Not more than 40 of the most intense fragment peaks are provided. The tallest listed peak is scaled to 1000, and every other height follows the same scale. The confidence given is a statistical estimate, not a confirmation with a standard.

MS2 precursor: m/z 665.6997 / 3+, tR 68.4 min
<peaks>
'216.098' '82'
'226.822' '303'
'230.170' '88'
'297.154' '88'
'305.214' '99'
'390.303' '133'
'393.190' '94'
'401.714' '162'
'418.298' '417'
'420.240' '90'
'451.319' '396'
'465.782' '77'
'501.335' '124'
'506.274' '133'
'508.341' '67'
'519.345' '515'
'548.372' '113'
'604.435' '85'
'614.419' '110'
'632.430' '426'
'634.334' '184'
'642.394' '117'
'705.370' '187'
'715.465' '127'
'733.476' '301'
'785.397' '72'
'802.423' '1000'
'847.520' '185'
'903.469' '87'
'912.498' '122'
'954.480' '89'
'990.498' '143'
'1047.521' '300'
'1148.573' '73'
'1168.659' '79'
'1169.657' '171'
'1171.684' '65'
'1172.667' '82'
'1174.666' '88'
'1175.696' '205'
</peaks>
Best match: [TMTpro]-ITITNTGSTPAQLMSR
Confidence: 0.99
Modifications: a TMTpro tag on the N-terminus; Mass error: -0.9 ppm; Matched intensity: 70%; Bond coverage: 13 of 15; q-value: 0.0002; Taxon: Bdellovibrio bacteriovorus; Residues the ladder does not order: M14-R16
Fragment ions:
* 216.098 = int. TN
* 297.154 = int. PAQ
* 305.214 = intact tag
* 390.303 = a1
* 393.190 = y3
* 401.714 = y7 2+
* 418.298 = b1
* 501.335 = b2-H2O
* 506.274 = y4
* 519.345 = b2
* 604.435 = a3
* 614.419 = b3-H2O
* 632.430 = b3
* 634.334 = y5
* 705.370 = y6
* 715.465 = b4-H2O
* 733.476 = b4
* 785.397 = y7-NH3
* 802.423 = y7
* 847.520 = b5
* 903.469 = y8
* 990.498 = y9
* 1047.521 = y10
* 1148.573 = y11

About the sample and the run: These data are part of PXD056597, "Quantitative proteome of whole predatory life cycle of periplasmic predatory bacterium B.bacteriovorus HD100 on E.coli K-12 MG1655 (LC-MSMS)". Sample origin: Bdellovibrio bacteriovorus HD100. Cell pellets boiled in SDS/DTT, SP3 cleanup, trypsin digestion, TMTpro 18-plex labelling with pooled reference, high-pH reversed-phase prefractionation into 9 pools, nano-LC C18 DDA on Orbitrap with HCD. The sample: strain: HD100 and K-12 MG1655; material: cell pellet; genotype: wild type; medium: Ca/HEPES buffer. Proteolysis was carried out with trypsin. Spectra were acquired on Orbitrap Fusion Lumos.